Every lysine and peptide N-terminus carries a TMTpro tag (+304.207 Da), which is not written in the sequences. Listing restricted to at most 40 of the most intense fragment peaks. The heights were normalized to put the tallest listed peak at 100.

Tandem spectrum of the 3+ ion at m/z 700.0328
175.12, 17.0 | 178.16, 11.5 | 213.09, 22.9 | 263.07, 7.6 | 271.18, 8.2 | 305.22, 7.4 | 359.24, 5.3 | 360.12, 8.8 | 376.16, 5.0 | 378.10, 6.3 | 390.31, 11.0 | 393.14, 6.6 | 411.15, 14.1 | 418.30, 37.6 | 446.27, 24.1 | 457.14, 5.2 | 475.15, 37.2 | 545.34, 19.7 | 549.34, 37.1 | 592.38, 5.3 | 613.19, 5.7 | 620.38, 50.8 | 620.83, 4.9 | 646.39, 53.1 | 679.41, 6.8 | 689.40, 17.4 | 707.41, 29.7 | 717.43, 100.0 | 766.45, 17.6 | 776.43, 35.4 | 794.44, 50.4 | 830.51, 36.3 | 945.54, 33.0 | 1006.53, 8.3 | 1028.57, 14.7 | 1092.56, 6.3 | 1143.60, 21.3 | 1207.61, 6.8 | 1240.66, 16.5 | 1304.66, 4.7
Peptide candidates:
1. IMASSPDM[+15.9949]DLATVSALR | near certain
Mods: oxidation on M8 | Mass error: -0.2 ppm | Share of listed intensity explained: 93% | Cleavages seen: 15 of 16 | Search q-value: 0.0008
Identified fragments:
ion	m/z
y(1)	175.12
y(3)	359.24
y(4)	446.27
y(5)	545.34
y(6)	646.39
y(7)	717.43
y(8)	830.51
y(9)	945.54
y(11)	1207.61
y(12)	1304.66
b(1)	418.30
b(2)	549.34
b(3)	620.38
b(4)	707.41
b(5)	794.44
b(7)	1006.53
y(2)-NH3	271.18
y(10)-CH4SO	1028.57
y(11)-CH4SO	1143.60
y(12)-CH4SO	1240.66
b(4)-H2O	689.40
b(5)-H2O	776.43
a(1)	390.31
a(3)	592.38
a(4)	679.41
a(5)	766.45
PD internal	213.09
DM[+15.9949] internal	263.07
PDM[+15.9949] internal	360.12
M[+15.9949]DL internal	376.16
DM[+15.9949]D internal	378.10
PDM[+15.9949]D internal	475.15
intact tag	305.22

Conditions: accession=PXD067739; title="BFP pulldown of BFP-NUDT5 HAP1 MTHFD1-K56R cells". Sample species: Homo sapiens. Proteolytic enzyme: trypsin. Mass spectrometer: Orbitrap Fusion Lumos. Fragmentation method: HCD.